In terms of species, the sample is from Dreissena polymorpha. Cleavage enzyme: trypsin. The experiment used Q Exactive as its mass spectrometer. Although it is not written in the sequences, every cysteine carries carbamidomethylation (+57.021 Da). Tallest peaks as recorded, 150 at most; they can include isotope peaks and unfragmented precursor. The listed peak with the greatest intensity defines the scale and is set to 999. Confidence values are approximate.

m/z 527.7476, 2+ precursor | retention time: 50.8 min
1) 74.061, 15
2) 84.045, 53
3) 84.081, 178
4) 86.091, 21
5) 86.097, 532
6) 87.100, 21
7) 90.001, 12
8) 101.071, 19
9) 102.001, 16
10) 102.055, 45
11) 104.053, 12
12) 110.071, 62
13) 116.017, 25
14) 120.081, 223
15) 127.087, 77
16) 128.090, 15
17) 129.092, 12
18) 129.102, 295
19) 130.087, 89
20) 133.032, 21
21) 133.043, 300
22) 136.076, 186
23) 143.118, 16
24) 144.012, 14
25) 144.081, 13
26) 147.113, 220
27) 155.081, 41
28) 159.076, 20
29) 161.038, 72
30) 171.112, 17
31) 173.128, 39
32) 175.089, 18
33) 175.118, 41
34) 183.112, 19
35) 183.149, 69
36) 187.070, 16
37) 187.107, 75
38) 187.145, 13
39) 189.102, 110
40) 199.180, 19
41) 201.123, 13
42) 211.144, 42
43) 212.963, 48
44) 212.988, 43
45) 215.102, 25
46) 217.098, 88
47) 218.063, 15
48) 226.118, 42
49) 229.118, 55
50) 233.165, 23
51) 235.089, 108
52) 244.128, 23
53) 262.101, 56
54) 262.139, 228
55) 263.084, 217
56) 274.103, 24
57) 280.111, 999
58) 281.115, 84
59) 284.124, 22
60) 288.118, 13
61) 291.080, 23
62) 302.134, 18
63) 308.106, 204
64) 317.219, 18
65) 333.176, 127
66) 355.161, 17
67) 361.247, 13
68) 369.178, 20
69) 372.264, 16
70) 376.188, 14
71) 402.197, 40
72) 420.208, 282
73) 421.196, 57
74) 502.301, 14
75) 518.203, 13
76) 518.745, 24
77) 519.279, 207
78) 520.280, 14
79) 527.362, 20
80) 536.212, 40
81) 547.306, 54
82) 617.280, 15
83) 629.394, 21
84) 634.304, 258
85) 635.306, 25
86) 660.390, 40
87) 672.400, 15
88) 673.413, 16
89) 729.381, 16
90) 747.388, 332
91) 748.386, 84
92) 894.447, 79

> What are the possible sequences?
CFLDVSADK, high, 99%

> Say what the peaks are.
84.081 = imm(K-NH3); 86.097 = imm(L/I); 87.100 = imm(L/I) 13C; 120.081 = imm(F); 129.102 = y1-H2O; 130.087 = y1-NH3; 133.043 = a1; 147.113 = y1; 159.076 = internal-SA; 187.070 = internal-AD; 187.107 = internal-VS; 201.123 = internal-LD-CO; 215.102 = internal-DV; 229.118 = internal-LD; 244.128 = y2-H2O; 262.139 = y2; 274.103 = internal-SAD; 280.111 = a2; 281.115 = a2 13C; 284.124 = internal-DVS-H2O; 302.134 = internal-DVS; 308.106 = b2; 333.176 = y3; 376.188 = internal-FLD; 402.197 = y4-H2O; 420.208 = y4; 518.203 = b4-H2O; 518.745 = precursor-H2O(2+); 519.279 = y5; 520.280 = y5 13C; 536.212 = b4; 617.280 = b5-H2O; 634.304 = y6; 635.306 = y6 13C; 729.381 = y7-H2O; 747.388 = y7; 748.386 = y7 13C

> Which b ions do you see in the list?
b2 and b4.

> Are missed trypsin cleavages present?
No, none.